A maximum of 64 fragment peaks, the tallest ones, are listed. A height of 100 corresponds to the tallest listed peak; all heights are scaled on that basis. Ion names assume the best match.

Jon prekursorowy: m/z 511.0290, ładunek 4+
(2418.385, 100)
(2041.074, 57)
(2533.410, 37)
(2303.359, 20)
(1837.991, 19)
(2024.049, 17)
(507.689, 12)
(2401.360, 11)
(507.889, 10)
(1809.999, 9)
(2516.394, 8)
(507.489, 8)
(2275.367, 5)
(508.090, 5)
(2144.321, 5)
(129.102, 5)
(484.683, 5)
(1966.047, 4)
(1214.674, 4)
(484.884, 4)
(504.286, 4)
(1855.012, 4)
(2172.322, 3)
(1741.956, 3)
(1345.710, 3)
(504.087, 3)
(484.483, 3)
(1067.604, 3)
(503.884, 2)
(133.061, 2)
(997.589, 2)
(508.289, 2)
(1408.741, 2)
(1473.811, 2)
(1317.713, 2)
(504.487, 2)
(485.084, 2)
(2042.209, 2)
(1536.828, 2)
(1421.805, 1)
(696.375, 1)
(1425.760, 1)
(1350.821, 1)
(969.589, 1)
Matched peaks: 696.375 (y6) | 1067.604 (b9) | 1214.674 (b10) | 1317.713 (a11) | 1345.710 (b11) | 1473.811 (b12) | 1809.999 (a15) | 1837.991 (b15) | 1966.047 (b16) | 2041.074 (precursor)
Plausible peptides:
* AQNRRSLIQFMKQVHQG (90%)
Mods: none | Chemical formula: C87H145N31O24S | Precursor error: +3.4 ppm | Explained intensity: 26% | Cleavages seen: 6 of 16 | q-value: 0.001 | Protein: Carboxypeptidase D (CPD, E1BLR9) | Protein positions: 778-794 | Species: Bos taurus | Residues the ladder does not order: A1-Q9, Q13-H15

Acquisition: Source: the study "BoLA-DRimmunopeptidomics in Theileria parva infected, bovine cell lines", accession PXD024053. Species: Bos taurus. Cell lysis, BoLA-I depletion then BoLA-DR immunoaffinity capture (ILA-21), acid elution, RP-HPLC fractionation with odd/even pooling; nanoLC-MS/MS on PepMap C18, HCD top20 on Orbitrap Fusion Lumos or Q Exactive HF-X. Which protease was used? None; the peptides were measured undigested.